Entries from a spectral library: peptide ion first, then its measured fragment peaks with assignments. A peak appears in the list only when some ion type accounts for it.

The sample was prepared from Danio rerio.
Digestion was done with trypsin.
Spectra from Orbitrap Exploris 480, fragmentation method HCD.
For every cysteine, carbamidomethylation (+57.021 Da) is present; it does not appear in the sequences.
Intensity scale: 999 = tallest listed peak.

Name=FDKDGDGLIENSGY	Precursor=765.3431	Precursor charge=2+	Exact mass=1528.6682
        MZ     I(rel)        ion
================================
    120.08        732     imm(F)
    136.08        751     imm(Y)
    182.08        999         y1
    239.10        690         y2
    326.14        347         y3
    678.27        319         b6
    682.30        227         y6
    820.38        336         a8
    848.37        914         b8
    933.47        285         a9
    943.46        223     b9-H2O
    961.47        447         b9
   1090.52        338        b10
Estimated confidence: 99%